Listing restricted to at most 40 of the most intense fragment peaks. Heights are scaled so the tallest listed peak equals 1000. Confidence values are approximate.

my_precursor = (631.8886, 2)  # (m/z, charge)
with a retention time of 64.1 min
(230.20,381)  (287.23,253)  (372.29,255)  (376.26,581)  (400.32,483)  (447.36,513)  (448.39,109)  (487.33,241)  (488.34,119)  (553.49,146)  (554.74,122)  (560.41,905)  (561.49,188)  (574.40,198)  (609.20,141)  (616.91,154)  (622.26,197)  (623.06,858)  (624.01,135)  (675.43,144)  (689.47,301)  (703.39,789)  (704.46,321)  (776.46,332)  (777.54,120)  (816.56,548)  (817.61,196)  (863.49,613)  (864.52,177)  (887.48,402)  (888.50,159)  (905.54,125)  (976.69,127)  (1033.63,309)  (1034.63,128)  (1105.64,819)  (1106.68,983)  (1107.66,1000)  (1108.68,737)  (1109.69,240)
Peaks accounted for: 376.26 y1, 447.36 y2, 560.41 y3, 689.47 y4, 776.46 y5, 863.49 y6, 976.69 y7, 287.23 b1, 400.32 b2, 487.33 b3, 574.40 b4, 703.39 b5, 816.56 b6, 887.48 b7, 372.29 a2, 675.43 a5, 623.06 parent-H2O++, 448.39 y2 iso1, 561.49 y3 iso1, 704.46 b5 iso1, 777.54 y5 iso1, 817.61 b6 iso1, 864.52 y6 iso1, 888.50 b7 iso1
Best hit: [+229.1629]-GLSSELAK[+229.1629] - almost certain, 99%
Modifications: a TMT 6/10/11-plex tag on the N-terminus and a TMT 6/10/11-plex tag on K8
Elemental formula: C50[13C]8H101N11[15N]2O17
Calculated monoisotopic mass: 1261.7647 Da
Precursor error: -1.7 ppm
Bond coverage: 7 of 7
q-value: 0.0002
Protein match: Nucleotide-binding protein Synpcc7942_0865 (Synpcc7942_0865, Q31PX4)
Residues: 102-109
Taxon: Synechococcus elongatus
Observed mass: 1261.763 Da
Order not fixed by the main ion series: none

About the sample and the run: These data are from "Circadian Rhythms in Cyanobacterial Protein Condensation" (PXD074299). Sample species: Synechococcus elongatus PCC 7942 = FACHB-805. Enzymatic digestion was performed using trypsin. Peptides were fragmented with CID and the spectra were recorded on Orbitrap Fusion Lumos. MS2 resolution: low (0.5 m/z tolerance).